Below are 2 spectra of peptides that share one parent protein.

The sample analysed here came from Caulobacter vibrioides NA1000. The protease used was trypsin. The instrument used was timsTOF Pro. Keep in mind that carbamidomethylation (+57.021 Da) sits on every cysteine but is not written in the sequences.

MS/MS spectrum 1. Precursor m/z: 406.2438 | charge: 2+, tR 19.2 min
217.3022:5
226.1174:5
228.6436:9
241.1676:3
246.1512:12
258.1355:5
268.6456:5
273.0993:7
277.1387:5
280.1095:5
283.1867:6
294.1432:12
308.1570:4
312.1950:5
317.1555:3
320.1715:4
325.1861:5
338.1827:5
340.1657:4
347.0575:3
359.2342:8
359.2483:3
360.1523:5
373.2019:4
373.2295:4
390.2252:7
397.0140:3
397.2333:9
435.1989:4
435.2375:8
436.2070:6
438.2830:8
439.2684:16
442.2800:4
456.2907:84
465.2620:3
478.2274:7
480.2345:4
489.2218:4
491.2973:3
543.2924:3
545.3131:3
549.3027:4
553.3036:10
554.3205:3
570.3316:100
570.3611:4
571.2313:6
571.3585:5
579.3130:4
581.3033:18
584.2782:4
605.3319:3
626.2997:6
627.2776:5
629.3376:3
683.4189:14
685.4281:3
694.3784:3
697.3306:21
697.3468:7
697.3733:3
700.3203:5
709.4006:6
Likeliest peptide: QINPIAR
Est. probability: 99%
Marked peaks: y2 +AR at 246.15, y3 +I at 359.23, y4 +P at 456.29, y5 +N at 570.33, y6 +I at 683.42, y4-NH3 at 439.27, y5-NH3 at 553.30, b3-H2O at 338.18, b4-H2O at 435.24, b5-NH3 at 549.30, precursor-H2O++ at 397.23, internal-INP at 325.19

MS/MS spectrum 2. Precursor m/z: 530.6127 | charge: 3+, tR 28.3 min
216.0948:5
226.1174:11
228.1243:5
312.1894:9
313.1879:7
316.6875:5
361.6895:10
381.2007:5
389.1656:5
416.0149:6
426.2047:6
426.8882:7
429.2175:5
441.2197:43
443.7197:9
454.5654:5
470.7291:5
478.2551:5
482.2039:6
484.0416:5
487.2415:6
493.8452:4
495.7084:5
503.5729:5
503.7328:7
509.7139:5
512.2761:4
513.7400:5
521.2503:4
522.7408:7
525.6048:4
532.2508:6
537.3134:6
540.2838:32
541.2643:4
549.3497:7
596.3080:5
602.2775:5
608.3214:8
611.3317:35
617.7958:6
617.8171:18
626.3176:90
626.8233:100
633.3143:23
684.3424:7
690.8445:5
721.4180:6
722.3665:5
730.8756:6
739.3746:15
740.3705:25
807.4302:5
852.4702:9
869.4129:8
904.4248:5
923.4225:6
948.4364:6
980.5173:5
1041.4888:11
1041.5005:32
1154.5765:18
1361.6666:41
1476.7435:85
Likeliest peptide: LPQPLTAEEAVHER
Est. probability: 99%
Marked peaks: y3 +HER at 441.22, y4 +V at 540.28, y5 +A at 611.33, y6 +E at 740.37, y7 +E at 869.41, y8++ +A at 470.73, y9 +T at 1041.50, y9++ at 521.25, y10 +L at 1154.58, y11++ +P at 626.32, y13 +PQ at 1476.74, b5 at 549.35, b7 +TA at 721.42, y6-H2O at 722.37, y6-H2O++ at 361.69, y7-H2O++ at 426.20, y8-NH3 at 923.42, y11-NH3++ at 617.82, y12-H2O at 1361.67, internal-PQ at 226.12, internal-PLT at 312.19, y11++ M+1 at 626.82

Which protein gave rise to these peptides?
Glutamate synthase [NADPH] large chain (gltB, A0A0H3CDU5).